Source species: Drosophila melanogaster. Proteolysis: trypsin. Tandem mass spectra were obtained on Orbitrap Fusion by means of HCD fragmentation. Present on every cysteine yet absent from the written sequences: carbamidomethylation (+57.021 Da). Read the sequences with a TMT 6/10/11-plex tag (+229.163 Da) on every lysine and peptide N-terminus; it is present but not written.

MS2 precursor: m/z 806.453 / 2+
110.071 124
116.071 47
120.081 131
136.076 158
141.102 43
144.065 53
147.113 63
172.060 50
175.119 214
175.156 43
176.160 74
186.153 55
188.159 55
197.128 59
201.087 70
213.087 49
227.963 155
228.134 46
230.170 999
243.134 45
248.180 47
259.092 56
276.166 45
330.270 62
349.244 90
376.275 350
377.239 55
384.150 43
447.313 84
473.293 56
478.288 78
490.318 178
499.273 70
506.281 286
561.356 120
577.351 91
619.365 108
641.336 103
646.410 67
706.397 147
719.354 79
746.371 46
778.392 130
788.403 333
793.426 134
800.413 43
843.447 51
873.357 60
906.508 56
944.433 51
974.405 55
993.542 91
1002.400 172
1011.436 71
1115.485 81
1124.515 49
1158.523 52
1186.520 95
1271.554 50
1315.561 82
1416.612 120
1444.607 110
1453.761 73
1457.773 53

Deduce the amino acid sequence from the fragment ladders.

The precursor sits at m/z 806.453 with charge 2+, so the neutral mass is 1610.891 Da.

y series (read from the C-terminus; start 19.018, water plus a proton):
y1 376.275: +357.257 = K(+229.16)
y2 490.318: +114.043 = N
y3 577.351: +87.033 = S
y5 793.426: +216.075 = a mass that would fit D + T, or E + S
y7 993.542: +200.116 = a mass that would fit L/I + S, or T + V
Last y ion to whole peptide (MH+): 618.36 = residues left unassigned

Starting from a proton (1.007), the b series reads from the N-terminus:
b1 377.239: +376.232 = F with the terminal +229.16
b2 506.281: +129.042 = E
b3 619.365: +113.084 = L/I
b4 706.397: +87.032 = S
b6 906.508: +200.111 = a mass that would fit L/I + S, or T + V

Given the precursor mass, the b ion at 706.397 and the y ion at 793.426 break bonds that are 113.08 apart: L/I
Given the precursor mass, the b ion at 906.508 and the y ion at 793.426 break bonds that are 87.03 apart: S
Given the precursor mass, the b ion at 906.508 and the y ion at 577.351 break bonds that are 129.05 apart: E

The peptide assignment is FEISLSESNK, for which the calculated mass is 1610.892 Da. Telling L from I takes more than these masses.

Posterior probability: 99%
Annotated peaks: 120.081 -> F immonium, 230.170 -> intact tag, 349.244 -> a1, 376.275 -> y1, 377.239 -> b1, 473.293 -> y2-NH3, 478.288 -> a2, 490.318 -> y2, 506.281 -> b2, 577.351 -> y3, 619.365 -> b3, 706.397 -> b4, 793.426 -> y5, 906.508 -> b6, 993.542 -> y7